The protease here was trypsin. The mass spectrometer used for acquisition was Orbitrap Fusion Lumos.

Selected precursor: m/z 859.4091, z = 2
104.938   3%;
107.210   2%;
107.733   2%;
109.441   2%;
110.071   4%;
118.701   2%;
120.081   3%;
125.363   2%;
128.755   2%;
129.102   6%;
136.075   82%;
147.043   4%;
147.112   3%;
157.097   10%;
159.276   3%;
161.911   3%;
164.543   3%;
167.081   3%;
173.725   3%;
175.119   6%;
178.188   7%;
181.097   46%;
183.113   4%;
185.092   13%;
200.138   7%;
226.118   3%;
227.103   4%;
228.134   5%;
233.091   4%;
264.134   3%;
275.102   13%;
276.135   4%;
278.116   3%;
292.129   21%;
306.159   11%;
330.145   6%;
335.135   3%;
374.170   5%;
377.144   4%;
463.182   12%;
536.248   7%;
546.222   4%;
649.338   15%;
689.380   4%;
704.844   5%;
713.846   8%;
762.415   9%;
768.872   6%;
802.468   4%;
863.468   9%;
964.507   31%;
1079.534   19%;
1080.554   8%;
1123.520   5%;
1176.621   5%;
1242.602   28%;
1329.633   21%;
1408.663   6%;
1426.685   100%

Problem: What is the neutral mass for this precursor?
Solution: 1716.804 Da, obtained as 2 × (m/z − 1.00728).

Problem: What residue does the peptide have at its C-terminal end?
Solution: Arginine (R)

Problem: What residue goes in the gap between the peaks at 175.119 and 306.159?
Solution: The observed gap, 131.040, agrees with the residue mass of methionine (M), 131.040.

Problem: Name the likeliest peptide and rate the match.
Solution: YQPSYDTTILTEMR - 99%

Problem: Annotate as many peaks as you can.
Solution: {"136.075": "Y immonium", "157.097": "PS-CO internal", "167.081": "PS-H2O internal", "175.119": "y1", "185.092": "PS internal", "226.118": "QP internal", "264.134": "a2", "275.102": "b2-NH3", "292.129": "b2", "306.159": "y2", "463.182": "PSYD internal", "536.248": "y4", "649.338": "y5", "704.844": "y12-H2O(2+)", "713.846": "y12(2+)", "762.415": "y6", "768.872": "y13-H2O(2+)", "863.468": "y7", "964.507": "y8", "1079.534": "y9", "1242.602": "y10", "1329.633": "y11", "1408.663": "y12-H2O", "1426.685": "y12"}

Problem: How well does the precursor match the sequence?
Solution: The calculated value is m/z 859.4087, and the resulting error is +0.4 ppm.

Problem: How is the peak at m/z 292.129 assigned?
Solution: Identity of m/z 292.129: b2 - the first 2 residues (YQ), charge 1+.

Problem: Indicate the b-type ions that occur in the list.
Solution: b2.

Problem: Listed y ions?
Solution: y1, y2, y4, y5, y6, y7, y8, y9, y10, y11 and y12.